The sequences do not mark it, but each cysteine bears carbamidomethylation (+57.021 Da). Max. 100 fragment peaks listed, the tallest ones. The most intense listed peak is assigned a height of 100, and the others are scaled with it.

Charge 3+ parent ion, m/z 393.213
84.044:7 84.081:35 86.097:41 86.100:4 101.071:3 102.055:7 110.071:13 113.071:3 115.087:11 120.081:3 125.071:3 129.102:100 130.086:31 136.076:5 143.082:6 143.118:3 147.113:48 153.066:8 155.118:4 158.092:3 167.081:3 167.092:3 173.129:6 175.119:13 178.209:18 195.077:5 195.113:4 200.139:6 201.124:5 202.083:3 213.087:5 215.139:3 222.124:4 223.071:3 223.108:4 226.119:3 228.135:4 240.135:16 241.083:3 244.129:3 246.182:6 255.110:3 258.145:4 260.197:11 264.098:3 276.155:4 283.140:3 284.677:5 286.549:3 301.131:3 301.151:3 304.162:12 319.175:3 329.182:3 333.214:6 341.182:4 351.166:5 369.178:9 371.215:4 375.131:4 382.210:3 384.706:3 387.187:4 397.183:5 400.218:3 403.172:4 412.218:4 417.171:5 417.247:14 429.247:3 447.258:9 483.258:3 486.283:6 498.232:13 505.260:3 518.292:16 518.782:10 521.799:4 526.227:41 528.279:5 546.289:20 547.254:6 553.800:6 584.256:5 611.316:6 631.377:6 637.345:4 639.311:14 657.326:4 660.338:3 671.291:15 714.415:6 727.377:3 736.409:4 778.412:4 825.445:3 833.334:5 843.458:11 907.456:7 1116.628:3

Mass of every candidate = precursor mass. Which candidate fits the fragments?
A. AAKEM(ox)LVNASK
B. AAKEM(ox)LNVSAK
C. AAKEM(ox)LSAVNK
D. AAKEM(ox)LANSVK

Choice D (AAKEM(ox)LANSVK). Matched b and y fragment ions: 10 for A, 10 for B, 10 for C and 13 for D.

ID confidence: 0.99
Peak labels: 84.04 (immonium E-18); 84.08 (immonium K-17); 86.10 (immonium L/I); 102.06 (immonium E); 115.09 (a2); 125.07 (b2-18); 129.10 (y1-18); 130.09 (y1-17); 143.08 (b2); 147.11 (y1); 246.18 (y2); 283.14 (int(NSV-18)); 301.15 (int(NSV)); 329.18 (int(AKE)); 333.21 (y3); 382.21 (b4-18); 400.22 (b4); 429.25 (y4-18); 447.26 (y4); 483.26 (b5-64); 518.29 (y5); 521.80 (y10-64^2); 547.25 (b5); 553.80 (y10^2); 631.38 (y6); 660.34 (b6); 714.42 (y7-64); 778.41 (y7); 843.46 (y8-64); 907.46 (y8)